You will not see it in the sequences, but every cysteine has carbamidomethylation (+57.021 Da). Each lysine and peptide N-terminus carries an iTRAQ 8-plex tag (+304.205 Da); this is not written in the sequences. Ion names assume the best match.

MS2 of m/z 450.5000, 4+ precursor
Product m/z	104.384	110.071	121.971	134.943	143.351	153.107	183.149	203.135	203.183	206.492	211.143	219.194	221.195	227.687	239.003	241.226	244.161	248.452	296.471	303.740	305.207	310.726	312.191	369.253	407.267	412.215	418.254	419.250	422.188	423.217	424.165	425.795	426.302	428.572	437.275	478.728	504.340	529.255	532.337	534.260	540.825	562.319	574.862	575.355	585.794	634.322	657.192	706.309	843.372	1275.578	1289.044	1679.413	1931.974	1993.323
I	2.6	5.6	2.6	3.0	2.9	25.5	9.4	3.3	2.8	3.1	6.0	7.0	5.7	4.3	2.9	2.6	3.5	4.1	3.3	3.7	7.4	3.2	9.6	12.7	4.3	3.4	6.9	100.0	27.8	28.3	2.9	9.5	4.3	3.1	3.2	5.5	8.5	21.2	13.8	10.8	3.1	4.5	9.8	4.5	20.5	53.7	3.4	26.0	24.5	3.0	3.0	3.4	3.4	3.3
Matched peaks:
ion	m/z
y5	534.260
y7	706.309
y8	843.372
y8++	422.188
y9++	478.728
y10++	529.255
y11++	585.794
y12++	634.322
y12+++	423.217
b1	419.250
b2	532.337
a2	504.340
internal-LP-CO	183.149
internal-LP	211.143
internal-PLT	312.191
immonium H	110.071
Interpretation: NLPLTIHGDGSNTR
Confidence: 99%
Theoretical neutral mass: 1797.9640 Da
Error: +3.8 ppm
Backbone bonds with an ion: 8 of 13
Source protein: NAD(P)-binding domain-containing protein (PHATRDRAFT_47152, B7G2N7)
Organism: Phaeodactylum tricornutum

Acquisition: Organism of origin: Phaeodactylum tricornutum. Conditions of this sample: material: cells. Digest: trypsin. Run on LTQ Orbitrap Velos.